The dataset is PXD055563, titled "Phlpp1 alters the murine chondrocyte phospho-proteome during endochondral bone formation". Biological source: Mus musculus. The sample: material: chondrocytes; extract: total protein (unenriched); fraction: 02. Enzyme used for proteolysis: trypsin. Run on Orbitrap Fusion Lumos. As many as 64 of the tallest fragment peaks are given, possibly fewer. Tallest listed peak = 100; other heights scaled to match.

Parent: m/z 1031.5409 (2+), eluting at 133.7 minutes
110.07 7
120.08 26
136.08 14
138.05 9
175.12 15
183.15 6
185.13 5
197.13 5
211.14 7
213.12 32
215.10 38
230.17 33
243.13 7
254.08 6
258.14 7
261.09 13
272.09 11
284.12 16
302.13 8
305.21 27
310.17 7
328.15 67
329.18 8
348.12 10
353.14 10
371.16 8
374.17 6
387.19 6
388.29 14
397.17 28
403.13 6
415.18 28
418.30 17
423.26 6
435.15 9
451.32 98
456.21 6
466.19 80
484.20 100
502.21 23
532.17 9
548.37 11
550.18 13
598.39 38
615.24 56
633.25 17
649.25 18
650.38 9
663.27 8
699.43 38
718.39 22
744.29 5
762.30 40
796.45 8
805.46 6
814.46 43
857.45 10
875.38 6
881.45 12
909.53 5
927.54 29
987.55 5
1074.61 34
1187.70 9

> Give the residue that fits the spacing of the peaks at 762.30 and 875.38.
The gap amounts to 113.08; the matching residue is leucine or isoleucine (L/I) at residue mass 113.08.

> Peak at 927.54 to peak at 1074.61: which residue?
Here the gap is 147.07, a match for phenylalanine (F) with its residue mass of 147.07.

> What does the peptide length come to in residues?
Peptide length = 15 residues.

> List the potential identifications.
[Acetyl]-AVDSSMELLFLDTFK[TMTpro]
Confidence: confident

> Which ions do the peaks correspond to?
  451.32 y1 +K[TMTpro]
  598.39 y2 +F
  699.43 y3 +T
  814.46 y4 +D
  927.54 y5 +L
  1074.61 y6 +F
  1187.70 y7 +L
  213.12 b2 +[Acetyl]-AV
  328.15 b3 +D
  415.18 b4 +S
  502.21 b5 +S
  633.25 b6 +M
  762.30 b7 +E
  875.38 b8 +L
  796.45 y4-H2O
  909.53 y5-H2O
  397.17 b4-H2O
  484.20 b5-H2O
  615.24 b6-H2O
  744.29 b7-H2O
  185.13 a2
  387.19 a4
  215.10 internal VD
  243.13 internal EL
  261.09 internal ME
  284.12 internal VDS-H2O
  302.13 internal VDS
  348.12 internal SME
  374.17 internal MEL
  435.15 internal SSME
  120.08 imm. F
  305.21 whole tag

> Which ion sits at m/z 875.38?
The signal at m/z 875.38 corresponds to b8, namely the first 8 residues (AVDSSMEL), charge 1+.

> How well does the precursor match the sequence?
Expected m/z 1031.5405; deviation +0.4 ppm.